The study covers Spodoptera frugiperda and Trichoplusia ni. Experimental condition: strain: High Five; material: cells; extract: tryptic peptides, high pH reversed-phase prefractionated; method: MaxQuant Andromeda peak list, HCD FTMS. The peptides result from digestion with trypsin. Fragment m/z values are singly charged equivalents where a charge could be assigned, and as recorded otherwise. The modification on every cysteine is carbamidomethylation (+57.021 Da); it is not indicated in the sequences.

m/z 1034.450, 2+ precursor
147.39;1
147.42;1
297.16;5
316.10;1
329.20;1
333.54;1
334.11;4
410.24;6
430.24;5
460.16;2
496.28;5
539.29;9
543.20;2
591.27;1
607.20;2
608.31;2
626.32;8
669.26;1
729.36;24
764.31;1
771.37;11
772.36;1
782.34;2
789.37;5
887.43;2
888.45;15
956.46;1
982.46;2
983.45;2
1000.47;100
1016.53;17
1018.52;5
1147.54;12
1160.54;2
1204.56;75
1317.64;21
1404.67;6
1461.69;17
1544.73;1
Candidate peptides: {"GDTGEM[Oxidation]GSIGFP[Oxidation]GTP[Oxidation]GETGPR": 0.75, "none of these": 0.25}
Precursor neutral mass: 2066.885 Da
Fragment annotation: int. GEM[Oxidation]-H2O 316.10, y3 329.20, int. GEM[Oxidation] 334.11, y4 430.24, b5 460.16, b6 607.20, y7 729.36, y9 887.43, y10-H2O 982.46, y10-NH3 983.45, y10 1000.47, y11 1147.54, y12 1204.56, y13 1317.64, y14 1404.67, y15 1461.69, y16-CH4SO 1544.73